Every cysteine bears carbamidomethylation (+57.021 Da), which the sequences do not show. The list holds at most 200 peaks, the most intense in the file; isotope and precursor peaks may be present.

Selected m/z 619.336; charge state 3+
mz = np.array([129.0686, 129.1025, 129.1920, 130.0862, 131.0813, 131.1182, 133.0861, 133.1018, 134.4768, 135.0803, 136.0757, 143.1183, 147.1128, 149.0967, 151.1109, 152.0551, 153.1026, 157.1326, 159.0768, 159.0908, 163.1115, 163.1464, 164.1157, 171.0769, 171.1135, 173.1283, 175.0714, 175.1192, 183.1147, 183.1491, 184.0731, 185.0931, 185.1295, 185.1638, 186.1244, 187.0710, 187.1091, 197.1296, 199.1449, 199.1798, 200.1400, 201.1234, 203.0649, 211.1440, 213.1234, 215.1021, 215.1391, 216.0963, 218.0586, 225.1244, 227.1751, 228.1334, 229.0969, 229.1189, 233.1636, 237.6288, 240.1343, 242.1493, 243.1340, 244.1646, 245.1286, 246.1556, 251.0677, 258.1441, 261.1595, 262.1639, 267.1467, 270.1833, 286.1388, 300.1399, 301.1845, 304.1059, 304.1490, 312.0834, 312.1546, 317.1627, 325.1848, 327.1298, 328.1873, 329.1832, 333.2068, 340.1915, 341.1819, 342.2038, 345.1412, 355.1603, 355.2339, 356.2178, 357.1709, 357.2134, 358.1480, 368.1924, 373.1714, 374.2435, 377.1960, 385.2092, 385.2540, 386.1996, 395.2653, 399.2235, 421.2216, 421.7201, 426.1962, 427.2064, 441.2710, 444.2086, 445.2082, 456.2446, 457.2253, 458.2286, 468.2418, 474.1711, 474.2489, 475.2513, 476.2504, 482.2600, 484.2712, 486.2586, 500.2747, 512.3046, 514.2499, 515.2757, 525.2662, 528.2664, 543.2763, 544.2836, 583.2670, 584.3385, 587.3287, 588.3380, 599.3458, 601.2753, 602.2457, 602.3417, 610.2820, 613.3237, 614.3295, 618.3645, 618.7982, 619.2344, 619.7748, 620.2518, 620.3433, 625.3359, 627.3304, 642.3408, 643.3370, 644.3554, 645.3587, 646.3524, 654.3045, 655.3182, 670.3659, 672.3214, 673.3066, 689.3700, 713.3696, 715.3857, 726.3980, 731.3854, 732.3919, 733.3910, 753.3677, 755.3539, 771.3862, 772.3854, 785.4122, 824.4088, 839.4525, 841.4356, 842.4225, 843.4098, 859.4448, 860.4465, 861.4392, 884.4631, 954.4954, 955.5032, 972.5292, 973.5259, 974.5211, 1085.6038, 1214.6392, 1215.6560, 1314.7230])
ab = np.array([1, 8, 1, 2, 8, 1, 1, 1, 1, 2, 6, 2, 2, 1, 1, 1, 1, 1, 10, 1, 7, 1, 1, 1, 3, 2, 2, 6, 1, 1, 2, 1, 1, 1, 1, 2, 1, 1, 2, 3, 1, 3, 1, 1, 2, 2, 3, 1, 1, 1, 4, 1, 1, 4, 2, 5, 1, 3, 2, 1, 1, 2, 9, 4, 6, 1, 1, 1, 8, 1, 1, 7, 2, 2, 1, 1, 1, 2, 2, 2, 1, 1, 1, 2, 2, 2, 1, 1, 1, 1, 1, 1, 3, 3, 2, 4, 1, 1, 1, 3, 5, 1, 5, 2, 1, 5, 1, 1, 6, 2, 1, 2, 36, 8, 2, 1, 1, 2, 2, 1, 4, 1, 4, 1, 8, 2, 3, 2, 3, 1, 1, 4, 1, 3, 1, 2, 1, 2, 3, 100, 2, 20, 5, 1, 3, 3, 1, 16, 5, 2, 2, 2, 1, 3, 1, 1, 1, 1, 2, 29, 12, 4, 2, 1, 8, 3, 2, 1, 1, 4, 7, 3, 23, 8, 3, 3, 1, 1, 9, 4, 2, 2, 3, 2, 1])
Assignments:
474.2489 → y4
731.3854 → y7
859.4448 → y8
644.3554 → y6
732.3919 → y7 iso1
159.0768 → b2
972.5292 → y9
860.4465 → y8 iso1
771.3862 → b8
286.1388 → AVD internal
131.0813 → a2
543.2763 → b6
475.2513 → y4 iso1
842.4225 → y8-NH3
457.2253 → y4-NH3
175.1192 → y1
237.6288 → y4 2+
444.2086 → b5
645.3587 → y6 iso1
421.2216 → y8-H2O 2+
426.1962 → b5-H2O
525.2662 → b6-H2O
258.1441 → b3
229.1189 → VE internal
733.3910 → y7 iso2
385.2092 → VDAV internal
227.1751 → IL internal
841.4356 → y8-H2O
973.5259 → y9 iso1
201.1234 → VE-CO internal
627.3304 → y6-NH3
242.1493 → LQ internal
199.1798 → IL-CO internal
642.3408 → b7
587.3287 → y5
884.4631 → b9
171.1135 → AV internal
215.1391 → EI-CO internal
373.1714 → b4
772.3854 → b8 iso1
399.2235 → AVVE internal
342.2038 → VEI internal
1085.6038 → y10
328.1873 → VVE internal
187.0710 → DA internal
215.1021 → VD internal
246.1556 → y2
199.1449 → VV internal
544.2836 → b6 iso1
143.1183 → AV-CO internal
458.2286 → y4-NH3 iso1
974.5211 → y9 iso2
355.1603 → b4-H2O
243.1340 → EI internal
377.1960 → y3
329.1832 → LQS internal
476.2504 → y4 iso2
187.1091 → VD-CO internal
421.7201 → y8-H2O 2+ iso1
211.1440 → IP internal
955.5032 → y9-NH3
386.1996 → LQSG internal
713.3696 → y7-H2O
216.0963 → QS internal
225.1244 → EI-H2O internal
300.1399 → PMA internal
441.2710 → VVEI internal
240.1343 → b3-H2O
356.2178 → EIL internal
355.2339 → ILQ internal
183.1491 → IP-CO internal
445.2082 → b5 iso1
270.1833 → AVV internal
Matches:
  SAVDAVVEILQSGIPMAR [near certain, 99%]
Modifications: none; Calculated monoisotopic mass: 1854.9873 Da; Matched intensity: 52%; Cleavages seen: 16 of 17; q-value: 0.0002; Stretches of unproven order: S1-A2

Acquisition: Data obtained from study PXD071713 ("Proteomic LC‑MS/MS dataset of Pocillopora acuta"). In terms of species, the sample is from Pocillopora acuta. Experimental condition: material: whole larvae (pool of 10); time: stage 4 settler. Peptides were generated by digestion with trypsin. Instrument: Q Exactive HF (fragmentation by HCD).